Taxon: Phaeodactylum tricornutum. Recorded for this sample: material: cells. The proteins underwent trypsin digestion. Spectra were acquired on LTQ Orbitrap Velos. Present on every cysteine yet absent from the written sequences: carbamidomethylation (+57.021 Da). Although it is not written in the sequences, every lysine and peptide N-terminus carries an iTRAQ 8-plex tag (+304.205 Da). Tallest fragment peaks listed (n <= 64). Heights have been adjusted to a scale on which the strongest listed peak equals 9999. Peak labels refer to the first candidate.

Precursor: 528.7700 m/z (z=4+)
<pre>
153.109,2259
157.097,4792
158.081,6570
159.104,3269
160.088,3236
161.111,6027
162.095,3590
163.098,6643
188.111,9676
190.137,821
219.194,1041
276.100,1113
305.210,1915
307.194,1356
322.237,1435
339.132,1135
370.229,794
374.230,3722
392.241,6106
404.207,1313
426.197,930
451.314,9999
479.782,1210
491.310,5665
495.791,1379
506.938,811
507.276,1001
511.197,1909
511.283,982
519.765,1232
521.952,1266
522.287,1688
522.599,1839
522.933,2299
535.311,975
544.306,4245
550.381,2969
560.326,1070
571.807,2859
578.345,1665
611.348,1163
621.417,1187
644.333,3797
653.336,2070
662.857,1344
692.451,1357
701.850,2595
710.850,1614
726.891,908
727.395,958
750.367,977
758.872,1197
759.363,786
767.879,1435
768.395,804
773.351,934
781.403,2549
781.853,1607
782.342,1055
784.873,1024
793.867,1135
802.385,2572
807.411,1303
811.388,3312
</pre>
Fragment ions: 305.210 [whole tag]; 392.241 [b1]; 451.314 [y1]; 479.782 [y6^2]; 491.310 [b2]; 544.306 [y7^2]; 550.381 [y2]; 560.326 [b3-H2O]; 578.345 [b3]; 621.417 [y3]; 644.333 [y8-H2O^2]; 653.336 [y8^2]; 692.451 [y4]; 701.850 [y9-H2O^2]; 710.850 [y9^2]; 758.872 [y10-H2O^2]; 759.363 [y10-NH3^2]; 767.879 [y10^2]; 773.351 [b11-NH3^2]; 781.853 [b11^2]; 802.385 [y11-H2O^2]; 807.411 [b5]; 811.388 [y11^2]
Hits:
1. SVSNDW[Dioxidation]EEHAAVK, fairly confident, 90%
Formula: C77[13C]14H142N24[15N]2O31; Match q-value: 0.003; Protein match: Heat shock protein 90 (Q5DK78); Position in protein: 267-279